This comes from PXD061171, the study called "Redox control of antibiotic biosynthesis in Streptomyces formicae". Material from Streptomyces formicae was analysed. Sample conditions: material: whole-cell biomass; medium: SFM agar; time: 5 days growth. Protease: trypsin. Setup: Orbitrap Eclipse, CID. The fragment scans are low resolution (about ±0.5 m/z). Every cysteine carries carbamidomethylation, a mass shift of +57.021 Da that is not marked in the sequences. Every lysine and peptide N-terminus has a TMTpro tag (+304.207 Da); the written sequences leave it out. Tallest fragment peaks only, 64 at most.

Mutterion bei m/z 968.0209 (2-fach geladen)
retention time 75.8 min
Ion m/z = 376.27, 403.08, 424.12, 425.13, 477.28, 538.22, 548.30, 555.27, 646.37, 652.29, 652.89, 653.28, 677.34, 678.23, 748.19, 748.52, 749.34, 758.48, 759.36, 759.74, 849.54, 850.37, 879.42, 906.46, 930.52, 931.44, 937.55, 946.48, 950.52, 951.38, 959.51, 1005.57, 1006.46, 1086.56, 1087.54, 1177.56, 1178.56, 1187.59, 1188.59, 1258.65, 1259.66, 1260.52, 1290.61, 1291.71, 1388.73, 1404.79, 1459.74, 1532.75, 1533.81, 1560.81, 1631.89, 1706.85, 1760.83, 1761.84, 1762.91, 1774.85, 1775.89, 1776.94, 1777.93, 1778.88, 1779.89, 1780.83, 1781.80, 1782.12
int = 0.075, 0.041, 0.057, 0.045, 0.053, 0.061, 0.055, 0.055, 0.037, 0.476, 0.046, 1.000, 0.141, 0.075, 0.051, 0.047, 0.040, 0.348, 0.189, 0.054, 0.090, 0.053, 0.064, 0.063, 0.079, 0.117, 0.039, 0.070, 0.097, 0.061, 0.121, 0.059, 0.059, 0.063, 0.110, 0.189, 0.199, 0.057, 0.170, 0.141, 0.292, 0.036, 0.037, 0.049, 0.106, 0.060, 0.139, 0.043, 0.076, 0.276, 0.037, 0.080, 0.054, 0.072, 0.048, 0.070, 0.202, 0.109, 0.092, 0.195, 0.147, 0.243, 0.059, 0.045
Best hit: ATAEATGVGDLLEVER [confident]
PTMs: only the fixed ones
Molecular formula: C76[13C]7H140N20[15N]2O30
Matched intensity: 28%
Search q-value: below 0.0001
Precursor neutral mass: 1934.027 Da
Residues whose order the peaks leave open: G9-D10, L12-E13
Assignments: 403.08 -> y3 +VER | 758.48 -> y6 +LLE | 930.52 -> y8 +GD | 1086.56 -> y10 +GV | 1187.59 -> y11 +T | 1258.65 -> y12 +A | 376.27 -> b1 +A | 477.28 -> b2 +T | 548.30 -> b3 +A | 677.34 -> b4 +E | 748.52 -> b5 +A | 849.54 -> b6 +T | 906.46 -> b7 +G | 1005.57 -> b8 +V | 1177.56 -> b10 +GD | 1290.61 -> b11 +L | 1532.75 -> b13 +LE | 1631.89 -> b14 +V | 1760.83 -> b15 +E | 678.23 -> b4+i | 759.36 -> y6+i | 850.37 -> b6+i | 1761.84 -> b15+i